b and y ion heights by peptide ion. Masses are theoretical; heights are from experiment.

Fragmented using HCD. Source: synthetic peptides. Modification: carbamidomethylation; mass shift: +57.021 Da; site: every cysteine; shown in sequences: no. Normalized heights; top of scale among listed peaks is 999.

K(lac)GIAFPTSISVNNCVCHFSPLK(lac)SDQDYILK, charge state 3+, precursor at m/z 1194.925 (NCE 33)
147.113	64	y1
258.145	488	b2
260.197	136	y2
371.229	999	b3
373.281	50	y3
442.266	366	b4
536.344	177	y4
589.334	102	b5
651.371	40	y5
696.374	22	y11^2
779.430	151	y6
894.457	51	y7
981.489	163	y8
1181.605	88	y9
1255.096	24	y20^2
1391.742	197	y11
1478.774	156	y12
1625.842	76	y13
1762.901	30	y14

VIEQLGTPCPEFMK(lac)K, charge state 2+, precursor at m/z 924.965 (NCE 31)
147.113	346	y1
213.160	999	b2
342.202	396	b3
347.229	556	y2
470.261	415	b4
478.269	262	y3
583.345	158	b5
625.338	492	y4
633.797	183	y10^2
640.366	14	b6
741.414	51	b7
754.380	72	y5
851.433	967	y6
851.913	13	b14^2
1266.586	233	y10
1749.855	16	y14

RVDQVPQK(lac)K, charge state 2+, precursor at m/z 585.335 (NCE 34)
147.113	280	y1
256.177	34	b2
347.229	604	y2
371.204	373	b3
475.287	47	y3
499.262	358	b4
512.283	103	b8^2
572.340	686	y4
598.331	999	b5
671.409	31	y5
695.383	58	b6
799.467	58	y6
823.442	619	b7
914.494	23	y7
1023.558	279	b8

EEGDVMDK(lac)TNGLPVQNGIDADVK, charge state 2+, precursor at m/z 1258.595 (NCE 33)
147.113	111	y1
246.181	119	y2
361.208	84	y3
431.141	100	b4
432.245	146	y4
547.272	262	y5
717.378	205	y7
831.421	166	y8
959.479	100	y9
1155.600	999	y11
1325.706	177	y13
1439.749	107	y14
1540.797	81	y15

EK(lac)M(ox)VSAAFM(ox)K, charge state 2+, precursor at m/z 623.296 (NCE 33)
147.113	373	y1
294.148	608	y2
330.166	526	b2
403.192	60	b7^2
441.217	420	y3
458.717	31	y8^2
477.201	106	b3
512.254	312	y4
558.775	21	y9^2
583.291	355	y5
670.323	999	y6
769.391	505	y7
805.376	64	b7
916.427	383	y8

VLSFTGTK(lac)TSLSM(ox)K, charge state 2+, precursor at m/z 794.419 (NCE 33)
147.113	562	y1
213.160	999	b2
300.192	409	b3
381.180	377	y3
494.264	172	y4
571.292	187	y10^2
581.296	407	y5
682.344	458	y6
983.508	183	y8
1040.529	553	y9
1141.577	374	y10
1288.645	188	y11
1375.677	536	y12

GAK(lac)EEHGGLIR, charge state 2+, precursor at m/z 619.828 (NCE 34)
129.066	70	b2
175.119	348	y1
288.203	82	y2
326.698	128	y6^2
329.182	605	b3
391.219	39	y7^2
401.287	33	y3
455.741	76	y8^2
458.225	105	b4
458.309	136	y4
476.230	15	b9^2
515.330	762	y5
555.799	641	y9^2
587.267	40	b5
591.317	170	y10^2
652.389	839	y6
724.326	106	b6
781.348	52	b7
781.432	738	y7
838.369	39	b8
910.474	999	y8
951.453	148	b9
1064.537	80	b10
1110.590	155	y9